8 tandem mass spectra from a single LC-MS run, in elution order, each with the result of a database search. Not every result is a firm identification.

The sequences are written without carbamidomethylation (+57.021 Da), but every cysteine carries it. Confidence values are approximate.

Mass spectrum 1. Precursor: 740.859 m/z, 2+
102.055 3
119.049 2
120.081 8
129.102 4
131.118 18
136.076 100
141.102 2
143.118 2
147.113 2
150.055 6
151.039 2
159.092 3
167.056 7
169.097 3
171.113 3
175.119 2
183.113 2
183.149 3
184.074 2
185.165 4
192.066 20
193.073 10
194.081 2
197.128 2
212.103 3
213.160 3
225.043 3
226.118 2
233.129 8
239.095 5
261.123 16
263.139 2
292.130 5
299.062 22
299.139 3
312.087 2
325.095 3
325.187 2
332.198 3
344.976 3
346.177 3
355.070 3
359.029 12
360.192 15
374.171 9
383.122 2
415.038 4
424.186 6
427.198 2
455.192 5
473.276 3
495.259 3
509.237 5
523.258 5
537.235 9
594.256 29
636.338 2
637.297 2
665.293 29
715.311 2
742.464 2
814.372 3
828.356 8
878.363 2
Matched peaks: nothing assigned
Match: unassigned

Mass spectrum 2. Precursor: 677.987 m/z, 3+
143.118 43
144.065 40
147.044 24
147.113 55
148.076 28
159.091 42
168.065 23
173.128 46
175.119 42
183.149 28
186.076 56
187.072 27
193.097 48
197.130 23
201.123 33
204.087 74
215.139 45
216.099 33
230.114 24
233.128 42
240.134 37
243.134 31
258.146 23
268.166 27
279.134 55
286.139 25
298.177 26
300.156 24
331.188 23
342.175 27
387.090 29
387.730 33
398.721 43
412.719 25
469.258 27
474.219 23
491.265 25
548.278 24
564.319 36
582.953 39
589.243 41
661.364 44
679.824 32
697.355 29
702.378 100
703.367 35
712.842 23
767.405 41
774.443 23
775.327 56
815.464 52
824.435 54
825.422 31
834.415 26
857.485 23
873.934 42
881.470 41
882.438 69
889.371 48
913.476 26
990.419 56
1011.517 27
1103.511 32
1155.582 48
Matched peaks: nothing assigned
Match: unidentified

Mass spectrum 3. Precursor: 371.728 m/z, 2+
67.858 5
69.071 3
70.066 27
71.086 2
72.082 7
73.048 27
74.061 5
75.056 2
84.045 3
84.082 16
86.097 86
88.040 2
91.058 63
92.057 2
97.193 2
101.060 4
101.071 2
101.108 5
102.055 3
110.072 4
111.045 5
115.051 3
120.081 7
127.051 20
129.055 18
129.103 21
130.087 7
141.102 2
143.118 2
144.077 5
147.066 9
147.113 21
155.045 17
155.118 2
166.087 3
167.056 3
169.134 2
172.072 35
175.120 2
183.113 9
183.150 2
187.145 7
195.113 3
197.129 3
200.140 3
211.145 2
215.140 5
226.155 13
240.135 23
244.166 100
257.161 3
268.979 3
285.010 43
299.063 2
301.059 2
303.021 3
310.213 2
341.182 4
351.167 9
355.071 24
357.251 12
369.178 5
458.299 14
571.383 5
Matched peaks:
- 147.113: y1 +K
- 244.166: y2 +P
- 357.251: y3 +I
- 458.299: y4 +T
- 571.383: y5 +I
- 172.072: b2 +GN
- 129.103: y1-H2O
- 130.087: y1-NH3
- 226.155: y2-H2O
- 155.045: b2-NH3
- 369.178: b4-NH3
- 144.077: a2
- 257.161: a3
- 183.150: internal-IP-CO
- 187.145: internal-IT-CO
- 197.129: internal-IT-H2O
- 211.145: internal-IP
- 215.140: internal-IT
- 70.066: imm P
- 74.061: imm T
- 84.082: imm K-NH3
- 86.097: imm L/I
- 101.108: imm K
Match: GNITIPK, probability 40%; or GNLTLPK, probability 40%
Leucine and isoleucine cannot be told apart here.

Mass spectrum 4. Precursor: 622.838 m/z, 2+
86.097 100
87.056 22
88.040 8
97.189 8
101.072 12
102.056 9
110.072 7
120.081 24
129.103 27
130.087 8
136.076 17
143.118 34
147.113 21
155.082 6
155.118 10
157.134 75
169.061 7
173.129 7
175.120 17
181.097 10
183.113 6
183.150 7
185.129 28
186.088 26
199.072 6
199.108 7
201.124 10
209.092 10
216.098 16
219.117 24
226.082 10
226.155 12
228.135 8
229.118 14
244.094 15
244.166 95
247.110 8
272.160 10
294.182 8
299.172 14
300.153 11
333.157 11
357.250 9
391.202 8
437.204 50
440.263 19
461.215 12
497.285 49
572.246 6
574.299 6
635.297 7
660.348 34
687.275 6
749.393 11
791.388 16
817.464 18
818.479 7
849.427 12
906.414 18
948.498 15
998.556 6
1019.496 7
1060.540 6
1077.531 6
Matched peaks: nothing assigned
Match: not identified

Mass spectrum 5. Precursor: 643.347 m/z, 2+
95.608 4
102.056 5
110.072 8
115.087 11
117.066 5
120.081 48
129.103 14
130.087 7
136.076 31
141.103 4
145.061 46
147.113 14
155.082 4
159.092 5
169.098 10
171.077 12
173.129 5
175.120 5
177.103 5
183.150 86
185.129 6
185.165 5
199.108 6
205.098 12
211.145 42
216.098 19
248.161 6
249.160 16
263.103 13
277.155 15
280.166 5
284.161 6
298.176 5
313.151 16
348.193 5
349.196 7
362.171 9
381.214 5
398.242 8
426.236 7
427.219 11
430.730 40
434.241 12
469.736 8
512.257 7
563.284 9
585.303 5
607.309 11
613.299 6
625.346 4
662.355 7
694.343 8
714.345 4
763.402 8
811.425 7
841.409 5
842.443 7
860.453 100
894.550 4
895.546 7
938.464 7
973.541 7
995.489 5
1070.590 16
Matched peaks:
- 147.113: y1 +K
- 512.257: y4 +HNN
- 625.346: y5 +L
- 811.425: y6 +W
- 263.103: b2 +FD
- 362.171: b3 +V
- 129.103: y1-H2O
- 130.087: y1-NH3
- 110.072: imm H
- 120.081: imm F
- 159.092: imm W
Match: FDVIWLHNNK, probability 90%
Mods: none
Elemental formula: C61H88N16O15
Calculated mass: 1284.6615 Da
From protein: non-specific serine/threonine protein kinase (GEV33_009698, A0A8J6LAL0)
Residues: 8687-8696
Residues whose order the peaks leave open: F1-D2, H7-N9

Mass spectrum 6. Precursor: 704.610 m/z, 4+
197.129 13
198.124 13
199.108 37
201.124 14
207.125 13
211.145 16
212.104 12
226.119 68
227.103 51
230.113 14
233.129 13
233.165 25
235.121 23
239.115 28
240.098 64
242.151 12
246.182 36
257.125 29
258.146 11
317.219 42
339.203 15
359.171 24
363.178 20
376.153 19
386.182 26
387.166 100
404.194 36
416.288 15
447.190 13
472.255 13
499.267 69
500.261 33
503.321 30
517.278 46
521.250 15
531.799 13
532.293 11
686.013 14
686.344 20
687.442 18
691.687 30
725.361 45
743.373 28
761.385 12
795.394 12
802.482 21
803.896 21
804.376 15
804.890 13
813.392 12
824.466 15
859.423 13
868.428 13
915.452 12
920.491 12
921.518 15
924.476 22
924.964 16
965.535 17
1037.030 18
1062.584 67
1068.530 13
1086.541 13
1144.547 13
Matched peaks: nothing assigned
Match: no reliable match

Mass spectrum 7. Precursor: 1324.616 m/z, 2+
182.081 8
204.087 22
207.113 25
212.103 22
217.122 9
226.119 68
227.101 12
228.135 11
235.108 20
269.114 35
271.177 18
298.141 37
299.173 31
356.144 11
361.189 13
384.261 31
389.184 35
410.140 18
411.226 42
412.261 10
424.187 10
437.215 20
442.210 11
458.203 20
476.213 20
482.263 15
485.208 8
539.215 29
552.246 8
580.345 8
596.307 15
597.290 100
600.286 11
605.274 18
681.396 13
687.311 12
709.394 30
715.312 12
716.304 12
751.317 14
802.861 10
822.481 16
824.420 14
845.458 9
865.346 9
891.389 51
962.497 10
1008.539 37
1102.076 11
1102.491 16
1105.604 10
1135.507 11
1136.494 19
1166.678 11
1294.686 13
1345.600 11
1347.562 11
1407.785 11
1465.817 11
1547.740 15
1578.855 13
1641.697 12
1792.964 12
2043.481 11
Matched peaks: nothing assigned
Match: none found

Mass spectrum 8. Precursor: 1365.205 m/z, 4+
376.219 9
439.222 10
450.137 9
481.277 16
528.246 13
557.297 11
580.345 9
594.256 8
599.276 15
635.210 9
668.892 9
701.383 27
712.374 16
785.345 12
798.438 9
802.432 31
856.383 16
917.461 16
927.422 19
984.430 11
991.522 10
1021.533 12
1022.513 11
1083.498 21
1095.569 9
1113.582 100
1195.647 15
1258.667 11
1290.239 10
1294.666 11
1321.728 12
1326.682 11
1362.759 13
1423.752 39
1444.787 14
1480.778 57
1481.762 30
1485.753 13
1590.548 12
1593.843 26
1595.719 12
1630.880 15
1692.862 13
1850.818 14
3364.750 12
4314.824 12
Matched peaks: nothing assigned
Match: unassigned

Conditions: Six edible insect species were profiled by nanoflow LC-MS/MS to build homology-based protein databases and detect allergens. The design compares species rather than treatments. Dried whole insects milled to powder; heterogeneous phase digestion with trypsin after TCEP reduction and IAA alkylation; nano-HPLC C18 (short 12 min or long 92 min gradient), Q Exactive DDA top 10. Sample conditions: material: dried whole insect powder. Proteolysis: trypsin. Mass spectrometer used: Q Exactive HF.